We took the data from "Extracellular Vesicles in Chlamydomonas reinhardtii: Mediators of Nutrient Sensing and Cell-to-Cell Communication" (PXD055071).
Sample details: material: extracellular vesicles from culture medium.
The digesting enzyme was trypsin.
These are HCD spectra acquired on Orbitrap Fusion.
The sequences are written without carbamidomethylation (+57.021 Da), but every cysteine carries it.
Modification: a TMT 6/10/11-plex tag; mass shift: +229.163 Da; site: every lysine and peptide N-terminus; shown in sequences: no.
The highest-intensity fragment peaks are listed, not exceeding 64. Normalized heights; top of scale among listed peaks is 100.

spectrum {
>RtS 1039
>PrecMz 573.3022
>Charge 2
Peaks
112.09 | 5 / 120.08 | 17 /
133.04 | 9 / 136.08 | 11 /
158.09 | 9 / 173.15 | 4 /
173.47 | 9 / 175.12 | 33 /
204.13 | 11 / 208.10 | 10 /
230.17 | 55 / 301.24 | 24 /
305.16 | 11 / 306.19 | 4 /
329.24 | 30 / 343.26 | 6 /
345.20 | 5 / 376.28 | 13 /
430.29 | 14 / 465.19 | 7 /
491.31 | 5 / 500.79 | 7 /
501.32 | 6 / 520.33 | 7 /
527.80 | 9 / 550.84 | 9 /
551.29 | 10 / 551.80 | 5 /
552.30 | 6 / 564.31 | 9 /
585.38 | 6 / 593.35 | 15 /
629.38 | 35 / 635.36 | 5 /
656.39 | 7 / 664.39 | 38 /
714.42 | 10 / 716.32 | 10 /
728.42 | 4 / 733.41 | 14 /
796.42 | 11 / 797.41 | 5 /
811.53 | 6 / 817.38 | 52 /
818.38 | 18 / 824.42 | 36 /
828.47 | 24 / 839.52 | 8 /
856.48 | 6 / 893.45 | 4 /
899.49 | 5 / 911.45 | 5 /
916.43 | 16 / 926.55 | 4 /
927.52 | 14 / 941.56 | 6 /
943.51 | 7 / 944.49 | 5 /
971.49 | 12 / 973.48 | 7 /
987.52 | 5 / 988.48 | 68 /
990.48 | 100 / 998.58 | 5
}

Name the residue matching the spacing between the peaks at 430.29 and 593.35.
Delta = 163.06; match: tyrosine (Y) (residue mass 163.06).

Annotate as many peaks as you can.
| m/z | ion |
|---|---|
| 112.09 | Imm-R-NH3 |
| 120.08 | Imm-F |
| 133.04 | Imm-C(cam) |
| 136.08 | Imm-Y |
| 158.09 | y1-NH3 |
| 175.12 | y1 |
| 230.17 | whole tag |
| 301.24 | a1 |
| 305.16 | y2-NH3 |
| 329.24 | b1 |
| 430.29 | b2 |
| 465.19 | y3-NH3 |
| 593.35 | b3 |
| 664.39 | b4 |
| 716.32 | y5 |
| 796.42 | a5 |
| 824.42 | b5 |
| 971.49 | b6 |

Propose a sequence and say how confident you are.
VTYACFR
Assignment confidence: 99%

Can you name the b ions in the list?
b1, b2, b3, b4, b5 and b6.

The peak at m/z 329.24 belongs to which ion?
The peak at m/z 329.24 is the ion b1, which here means the first residue (V), charge 1+.